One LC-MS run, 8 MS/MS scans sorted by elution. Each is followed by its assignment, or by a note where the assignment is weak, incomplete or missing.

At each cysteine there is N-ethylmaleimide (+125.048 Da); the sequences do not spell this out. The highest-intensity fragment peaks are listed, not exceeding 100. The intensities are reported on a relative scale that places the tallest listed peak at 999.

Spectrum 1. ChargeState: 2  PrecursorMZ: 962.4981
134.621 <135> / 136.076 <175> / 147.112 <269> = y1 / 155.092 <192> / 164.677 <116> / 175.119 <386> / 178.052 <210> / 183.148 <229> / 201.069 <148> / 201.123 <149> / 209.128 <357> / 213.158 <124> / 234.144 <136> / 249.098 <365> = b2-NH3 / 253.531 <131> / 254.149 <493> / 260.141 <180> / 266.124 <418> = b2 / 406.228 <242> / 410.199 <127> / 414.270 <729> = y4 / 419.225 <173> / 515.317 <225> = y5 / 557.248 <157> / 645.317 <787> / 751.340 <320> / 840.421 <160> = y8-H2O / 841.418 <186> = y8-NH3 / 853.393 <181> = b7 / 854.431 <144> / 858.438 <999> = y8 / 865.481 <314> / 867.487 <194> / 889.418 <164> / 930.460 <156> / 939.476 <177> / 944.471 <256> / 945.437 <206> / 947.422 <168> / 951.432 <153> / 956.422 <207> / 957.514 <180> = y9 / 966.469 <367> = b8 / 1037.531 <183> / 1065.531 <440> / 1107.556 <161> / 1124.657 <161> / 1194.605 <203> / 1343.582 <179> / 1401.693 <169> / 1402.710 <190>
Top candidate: HQQQSMLLVPMDTPGIK as its M+1 isotope
Match confidence: 90%
Other candidates: none close
Calculated mass: 1921.9754 Da
Cleavages seen: 7 of 16
Precursor neutral mass: 1922.982 Da (M+1 peak)

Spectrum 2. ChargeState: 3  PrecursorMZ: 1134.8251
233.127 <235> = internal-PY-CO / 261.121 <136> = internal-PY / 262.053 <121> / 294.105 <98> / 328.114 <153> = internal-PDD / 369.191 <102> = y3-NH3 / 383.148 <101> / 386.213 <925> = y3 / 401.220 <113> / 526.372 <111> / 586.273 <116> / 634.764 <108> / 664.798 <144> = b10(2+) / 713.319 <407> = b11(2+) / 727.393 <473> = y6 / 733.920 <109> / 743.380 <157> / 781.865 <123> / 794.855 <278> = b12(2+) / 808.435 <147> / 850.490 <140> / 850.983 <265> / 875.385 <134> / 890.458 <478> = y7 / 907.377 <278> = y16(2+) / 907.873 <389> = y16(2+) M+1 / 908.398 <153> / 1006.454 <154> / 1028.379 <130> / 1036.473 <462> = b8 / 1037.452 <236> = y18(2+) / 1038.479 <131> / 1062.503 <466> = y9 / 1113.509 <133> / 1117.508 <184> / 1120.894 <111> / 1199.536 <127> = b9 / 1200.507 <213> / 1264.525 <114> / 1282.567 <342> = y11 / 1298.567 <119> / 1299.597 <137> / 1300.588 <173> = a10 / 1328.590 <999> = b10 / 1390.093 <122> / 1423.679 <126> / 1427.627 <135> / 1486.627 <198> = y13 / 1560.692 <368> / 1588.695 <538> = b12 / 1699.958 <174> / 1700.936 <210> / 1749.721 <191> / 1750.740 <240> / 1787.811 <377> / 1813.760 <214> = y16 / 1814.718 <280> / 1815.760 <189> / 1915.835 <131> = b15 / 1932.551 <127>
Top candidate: KYNMRVEDYEPYPDDGM[Oxidation]GYGDYPMLPNR as its M+1 isotope
Match confidence: 90%
Other candidates: none close
Calculated mass: 3400.4475 Da
Cleavages seen: 11 of 27
Precursor neutral mass: 3401.453 Da (M+1 peak)

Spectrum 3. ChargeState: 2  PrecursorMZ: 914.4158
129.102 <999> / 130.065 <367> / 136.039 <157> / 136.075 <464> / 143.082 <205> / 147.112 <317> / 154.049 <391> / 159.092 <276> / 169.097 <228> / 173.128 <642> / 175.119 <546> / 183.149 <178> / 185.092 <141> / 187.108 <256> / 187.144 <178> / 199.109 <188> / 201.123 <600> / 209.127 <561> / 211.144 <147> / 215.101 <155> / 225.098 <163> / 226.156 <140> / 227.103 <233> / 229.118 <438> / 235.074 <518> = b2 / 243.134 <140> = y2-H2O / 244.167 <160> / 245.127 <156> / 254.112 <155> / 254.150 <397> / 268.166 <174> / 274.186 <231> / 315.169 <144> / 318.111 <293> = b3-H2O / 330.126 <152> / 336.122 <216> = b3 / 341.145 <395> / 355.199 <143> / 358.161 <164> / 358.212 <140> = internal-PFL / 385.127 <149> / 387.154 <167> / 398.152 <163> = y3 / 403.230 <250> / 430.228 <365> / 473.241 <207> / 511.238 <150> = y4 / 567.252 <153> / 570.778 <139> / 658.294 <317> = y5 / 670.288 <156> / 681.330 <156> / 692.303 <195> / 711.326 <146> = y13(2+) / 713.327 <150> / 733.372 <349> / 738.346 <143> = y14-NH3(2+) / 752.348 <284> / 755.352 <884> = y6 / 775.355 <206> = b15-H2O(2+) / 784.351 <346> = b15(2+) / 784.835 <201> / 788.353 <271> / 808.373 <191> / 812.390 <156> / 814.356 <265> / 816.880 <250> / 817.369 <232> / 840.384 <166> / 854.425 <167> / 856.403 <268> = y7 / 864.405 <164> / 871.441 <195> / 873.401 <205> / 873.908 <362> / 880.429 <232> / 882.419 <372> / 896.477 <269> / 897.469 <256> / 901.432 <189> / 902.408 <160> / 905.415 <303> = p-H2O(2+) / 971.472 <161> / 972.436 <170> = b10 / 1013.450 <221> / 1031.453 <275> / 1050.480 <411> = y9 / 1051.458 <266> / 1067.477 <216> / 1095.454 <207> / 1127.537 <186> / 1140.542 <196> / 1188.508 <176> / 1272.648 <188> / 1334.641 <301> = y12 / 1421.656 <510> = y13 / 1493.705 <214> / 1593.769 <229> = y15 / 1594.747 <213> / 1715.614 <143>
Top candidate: SM[Oxidation]TASGNLGHTPFLDEL and a sodium ion in place of a proton (+21.982 Da), position not fixed by the fragments
Match confidence: 90%
Other candidates: none close
Precursor neutral mass: 1826.817 Da

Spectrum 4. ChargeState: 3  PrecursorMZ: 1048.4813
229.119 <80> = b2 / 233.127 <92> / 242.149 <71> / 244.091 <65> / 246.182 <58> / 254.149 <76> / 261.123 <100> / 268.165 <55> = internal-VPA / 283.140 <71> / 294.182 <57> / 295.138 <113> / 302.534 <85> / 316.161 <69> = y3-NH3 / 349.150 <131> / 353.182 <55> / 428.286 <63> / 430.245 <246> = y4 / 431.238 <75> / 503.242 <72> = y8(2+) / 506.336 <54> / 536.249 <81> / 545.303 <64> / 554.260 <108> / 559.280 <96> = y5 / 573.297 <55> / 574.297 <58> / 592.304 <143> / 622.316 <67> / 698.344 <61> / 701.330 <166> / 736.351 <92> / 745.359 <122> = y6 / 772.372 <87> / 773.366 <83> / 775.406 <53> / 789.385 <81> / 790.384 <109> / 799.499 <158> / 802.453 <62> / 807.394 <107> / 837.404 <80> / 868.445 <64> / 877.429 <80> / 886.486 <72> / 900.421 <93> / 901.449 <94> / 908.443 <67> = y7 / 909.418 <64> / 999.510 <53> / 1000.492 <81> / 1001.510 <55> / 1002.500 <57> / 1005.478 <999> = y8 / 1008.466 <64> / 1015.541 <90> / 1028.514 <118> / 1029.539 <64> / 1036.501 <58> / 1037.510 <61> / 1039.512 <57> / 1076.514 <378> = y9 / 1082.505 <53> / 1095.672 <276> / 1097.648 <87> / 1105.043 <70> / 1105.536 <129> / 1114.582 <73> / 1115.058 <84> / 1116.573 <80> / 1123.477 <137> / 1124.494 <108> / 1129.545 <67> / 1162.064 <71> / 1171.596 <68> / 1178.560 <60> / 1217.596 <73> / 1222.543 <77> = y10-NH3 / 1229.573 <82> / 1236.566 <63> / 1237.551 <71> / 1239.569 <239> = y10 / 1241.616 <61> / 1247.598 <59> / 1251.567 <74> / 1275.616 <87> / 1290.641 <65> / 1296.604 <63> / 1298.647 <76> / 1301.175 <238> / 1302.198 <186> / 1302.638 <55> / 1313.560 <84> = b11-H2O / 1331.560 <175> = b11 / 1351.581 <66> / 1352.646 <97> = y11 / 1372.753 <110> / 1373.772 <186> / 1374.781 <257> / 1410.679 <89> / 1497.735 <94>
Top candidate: EVGTSYGCYFVPAFSGLYAPYWEPSAR as its M+1 isotope
Match confidence: 90%
Other candidates: none close
Calculated mass: 3141.4219 Da
Cleavages seen: 10 of 26
Precursor neutral mass: 3142.422 Da (M+1 peak)

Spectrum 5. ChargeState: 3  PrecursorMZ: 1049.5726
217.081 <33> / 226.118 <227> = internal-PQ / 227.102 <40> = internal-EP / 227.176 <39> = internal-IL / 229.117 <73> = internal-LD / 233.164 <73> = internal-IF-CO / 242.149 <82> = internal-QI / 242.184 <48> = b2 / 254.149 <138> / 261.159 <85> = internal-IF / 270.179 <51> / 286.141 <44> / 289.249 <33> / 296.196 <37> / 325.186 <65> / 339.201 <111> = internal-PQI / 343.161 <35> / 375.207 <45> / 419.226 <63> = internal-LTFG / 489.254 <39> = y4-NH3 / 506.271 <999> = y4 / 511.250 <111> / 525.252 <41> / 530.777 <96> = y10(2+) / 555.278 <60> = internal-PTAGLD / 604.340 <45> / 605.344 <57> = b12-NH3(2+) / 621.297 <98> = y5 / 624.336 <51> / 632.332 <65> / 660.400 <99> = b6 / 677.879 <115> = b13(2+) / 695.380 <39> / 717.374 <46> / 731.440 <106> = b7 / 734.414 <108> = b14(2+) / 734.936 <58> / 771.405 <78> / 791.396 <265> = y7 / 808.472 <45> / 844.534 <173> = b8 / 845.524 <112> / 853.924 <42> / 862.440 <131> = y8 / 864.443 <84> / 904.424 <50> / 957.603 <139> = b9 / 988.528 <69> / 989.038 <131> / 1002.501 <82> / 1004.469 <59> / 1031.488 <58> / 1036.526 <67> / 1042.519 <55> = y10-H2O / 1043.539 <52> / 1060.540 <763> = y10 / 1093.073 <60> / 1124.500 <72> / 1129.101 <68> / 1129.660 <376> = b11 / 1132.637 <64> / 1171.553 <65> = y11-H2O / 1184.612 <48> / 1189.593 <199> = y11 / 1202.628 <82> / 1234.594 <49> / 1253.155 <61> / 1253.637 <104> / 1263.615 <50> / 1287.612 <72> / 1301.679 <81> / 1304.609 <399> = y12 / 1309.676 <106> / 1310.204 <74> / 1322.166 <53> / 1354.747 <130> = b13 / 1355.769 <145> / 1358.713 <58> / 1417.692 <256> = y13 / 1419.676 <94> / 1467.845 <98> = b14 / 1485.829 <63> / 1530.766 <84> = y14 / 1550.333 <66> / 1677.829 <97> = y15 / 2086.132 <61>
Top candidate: KLTFGIAILGDPQIFLLDEPTAGLDPFSR as its M+2 isotope
Match confidence: 98%
Other candidates: none close
Calculated mass: 3143.6907 Da
Cleavages seen: 17 of 28
Precursor neutral mass: 3145.696 Da (M+2 peak)

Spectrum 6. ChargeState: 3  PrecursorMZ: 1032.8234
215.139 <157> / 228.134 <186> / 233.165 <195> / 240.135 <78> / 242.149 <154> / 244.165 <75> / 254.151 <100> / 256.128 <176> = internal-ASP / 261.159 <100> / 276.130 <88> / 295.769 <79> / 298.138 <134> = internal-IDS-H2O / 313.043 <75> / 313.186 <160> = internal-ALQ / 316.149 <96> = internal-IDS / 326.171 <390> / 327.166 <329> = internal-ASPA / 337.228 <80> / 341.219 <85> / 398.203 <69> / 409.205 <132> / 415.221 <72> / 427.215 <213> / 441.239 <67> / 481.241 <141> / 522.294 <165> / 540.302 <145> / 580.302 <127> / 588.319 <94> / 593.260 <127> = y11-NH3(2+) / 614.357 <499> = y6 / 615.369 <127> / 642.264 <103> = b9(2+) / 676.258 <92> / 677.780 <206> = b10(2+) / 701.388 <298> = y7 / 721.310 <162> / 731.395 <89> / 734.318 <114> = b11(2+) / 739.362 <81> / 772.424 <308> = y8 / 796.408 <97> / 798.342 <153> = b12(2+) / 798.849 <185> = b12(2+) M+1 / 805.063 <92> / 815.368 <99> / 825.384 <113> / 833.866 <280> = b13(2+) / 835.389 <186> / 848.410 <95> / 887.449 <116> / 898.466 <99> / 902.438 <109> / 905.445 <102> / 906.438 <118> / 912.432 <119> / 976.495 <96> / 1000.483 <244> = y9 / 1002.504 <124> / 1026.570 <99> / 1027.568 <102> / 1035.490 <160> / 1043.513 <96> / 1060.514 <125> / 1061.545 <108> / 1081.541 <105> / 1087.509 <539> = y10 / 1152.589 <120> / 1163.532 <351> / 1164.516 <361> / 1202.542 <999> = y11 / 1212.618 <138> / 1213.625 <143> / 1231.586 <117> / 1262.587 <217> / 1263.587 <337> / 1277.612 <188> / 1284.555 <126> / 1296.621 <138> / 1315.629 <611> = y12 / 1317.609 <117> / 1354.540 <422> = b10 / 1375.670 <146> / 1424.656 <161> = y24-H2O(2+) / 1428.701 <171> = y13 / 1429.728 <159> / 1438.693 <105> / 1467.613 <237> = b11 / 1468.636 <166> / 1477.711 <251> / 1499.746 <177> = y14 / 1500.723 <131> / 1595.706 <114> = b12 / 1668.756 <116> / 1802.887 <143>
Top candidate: LDNLHSCFCALQALIDSCASPASLAR as its M+2 isotope
Match confidence: 90%
Other candidates: none close
Calculated mass: 3093.4358 Da
Cleavages seen: 12 of 25
Precursor neutral mass: 3095.448 Da (M+2 peak)

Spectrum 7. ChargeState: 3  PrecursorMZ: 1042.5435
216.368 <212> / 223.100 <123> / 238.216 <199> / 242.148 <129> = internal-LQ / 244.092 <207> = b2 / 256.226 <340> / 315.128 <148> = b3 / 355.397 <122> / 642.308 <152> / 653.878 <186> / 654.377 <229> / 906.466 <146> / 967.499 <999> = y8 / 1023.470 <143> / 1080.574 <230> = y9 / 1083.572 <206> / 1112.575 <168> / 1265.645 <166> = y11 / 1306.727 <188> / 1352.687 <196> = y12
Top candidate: NEAINGNLQNILSFLESNALPFSFNSLR as its M+3 isotope
Match confidence: 45%
Other candidates: NEAIN[Deamidated]GNLQNILSFLESNALPFSFNSLR as its M+2 isotope, 10%
Precursor neutral mass: 3124.609 Da (M+3 peak)

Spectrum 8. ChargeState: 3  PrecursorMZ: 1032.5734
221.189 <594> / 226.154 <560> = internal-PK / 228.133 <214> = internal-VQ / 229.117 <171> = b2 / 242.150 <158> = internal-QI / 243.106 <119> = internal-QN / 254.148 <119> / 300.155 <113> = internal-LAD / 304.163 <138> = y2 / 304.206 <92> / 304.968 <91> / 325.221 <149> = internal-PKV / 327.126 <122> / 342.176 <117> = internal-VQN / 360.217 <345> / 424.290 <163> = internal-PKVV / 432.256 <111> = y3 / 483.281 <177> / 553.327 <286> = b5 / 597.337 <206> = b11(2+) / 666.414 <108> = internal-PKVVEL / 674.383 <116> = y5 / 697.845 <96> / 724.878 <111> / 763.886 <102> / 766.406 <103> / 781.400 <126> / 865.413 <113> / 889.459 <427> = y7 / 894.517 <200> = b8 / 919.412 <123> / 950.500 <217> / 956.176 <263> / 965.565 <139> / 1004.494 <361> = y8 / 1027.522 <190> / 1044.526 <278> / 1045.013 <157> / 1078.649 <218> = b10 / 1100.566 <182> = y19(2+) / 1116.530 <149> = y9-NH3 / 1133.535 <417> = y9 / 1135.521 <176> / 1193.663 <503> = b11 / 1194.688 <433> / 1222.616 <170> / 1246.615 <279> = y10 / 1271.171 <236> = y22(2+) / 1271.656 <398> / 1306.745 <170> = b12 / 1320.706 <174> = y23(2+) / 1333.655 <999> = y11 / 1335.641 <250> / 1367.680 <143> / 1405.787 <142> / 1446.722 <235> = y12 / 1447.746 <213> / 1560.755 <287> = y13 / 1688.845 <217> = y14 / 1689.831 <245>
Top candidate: DLPKVVELLADIVQNISLEDSQIEKER as its M+2 isotope
Match confidence: 90%
Other candidates: none close
Calculated mass: 3092.6605 Da
Cleavages seen: 18 of 26
Precursor neutral mass: 3094.698 Da (M+2 peak)

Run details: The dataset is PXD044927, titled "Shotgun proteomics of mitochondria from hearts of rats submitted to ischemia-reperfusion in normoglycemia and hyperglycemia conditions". Species of origin: Rattus norvegicus. Study of how hyperglycemia affects heart sensitivity to ischemia-reperfusion. Isolated rat hearts were perfused ex vivo with normoglycemic or hyperglycemic Krebs-Henseleit buffer and submitted to ischemia-reperfusion, and cardiac mitochondria were analysed by label-free shotgun proteomics. Experimental condition: material: cardiac mitochondria; treatment: ex vivo ischemia-reperfusion; medium: hyperglycemic Krebs-Henseleit buffer. The peptides come from proteins digested with trypsin. MS used: Q Exactive HF.